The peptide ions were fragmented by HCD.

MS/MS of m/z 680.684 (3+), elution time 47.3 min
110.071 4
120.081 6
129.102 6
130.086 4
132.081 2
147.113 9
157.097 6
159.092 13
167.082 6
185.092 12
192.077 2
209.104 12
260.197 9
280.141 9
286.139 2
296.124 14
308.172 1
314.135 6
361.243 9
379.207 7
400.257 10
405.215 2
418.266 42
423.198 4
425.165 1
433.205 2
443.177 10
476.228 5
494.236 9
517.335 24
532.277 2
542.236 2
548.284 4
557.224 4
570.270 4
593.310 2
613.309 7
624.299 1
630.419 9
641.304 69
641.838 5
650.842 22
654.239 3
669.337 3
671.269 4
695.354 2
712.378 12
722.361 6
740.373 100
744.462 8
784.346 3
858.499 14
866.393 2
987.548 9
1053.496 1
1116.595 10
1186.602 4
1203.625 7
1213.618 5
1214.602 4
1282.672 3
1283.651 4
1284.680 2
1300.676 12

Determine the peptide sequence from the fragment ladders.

The precursor at m/z 680.684 with charge 3+ has a neutral mass of 2039.030 Da.

Beginning at water plus a proton (19.018), read the y ions from the C-terminus:
y1 147.113: +128.095 = K
y2 260.197: +113.084 = L/I
y3 361.243: +101.046 = T
y4 418.266: +57.023 = G
y5 517.335: +99.069 = V
y6 630.419: +113.084 = L/I
y7 744.462: +114.043 = N
y8 858.499: +114.037 = N
y9 987.548: +129.049 = E
y10 1116.595: +129.047 = E
y11 1203.625: +87.030 = S
y12 1300.676: +97.051 = P
Between the last y ion and the whole peptide (MH+): 739.36 = an open gap

b-ion series, N-terminus onward, starting at 1.007 (a proton):
b2 209.104: +208.097 = a gap that could be A + H
b3 280.141: +71.037 = A
b4 379.207: +99.066 = V
b5 494.236: +115.029 = D
b6 641.304: +147.068 = F
b7 740.373: +99.069 = V
b(n) 1053.496: +313.123 = an open gap

That gives [gap 208.097]AVDFVPSEENNLVGTLK; these steps do not settle the rest. I and L are not distinguished.

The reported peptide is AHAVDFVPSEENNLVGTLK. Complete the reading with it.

208.097 = AH (calculated 208.096)
Total: 2039.032 Da calculated, 2039.030 Da from the precursor.

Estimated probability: 99%
Marked peaks: {"110.071": "immonium H", "120.081": "immonium F", "129.102": "y1-H2O", "130.086": "y1-NH3", "147.113": "y1", "157.097": "int. VG", "167.082": "int. PS-H2O", "185.092": "int. PS", "209.104": "b2", "260.197": "y2", "280.141": "b3", "286.139": "int. AVD", "296.124": "int. PSE-H2O", "308.172": "int. HAV", "314.135": "int. PSE", "361.243": "y3", "379.207": "b4", "400.257": "y4-H2O", "418.266": "y4", "423.198": "int. HAVD", "433.205": "int. AVDF", "443.177": "int. PSEE", "476.228": "b5-H2O", "494.236": "b5", "517.335": "y5", "557.224": "int. PSEEN", "593.310": "y11-H2O^2", "613.309": "a6", "630.419": "y6", "641.304": "b6", "641.838": "y12-H2O^2", "650.842": "y12^2", "712.378": "a7", "722.361": "b7-H2O", "740.373": "b7", "744.462": "y7", "858.499": "y8", "987.548": "y9", "1053.496": "b10", "1116.595": "y10", "1186.602": "y11-NH3", "1203.625": "y11", "1282.672": "y12-H2O", "1283.651": "y12-NH3", "1300.676": "y12"}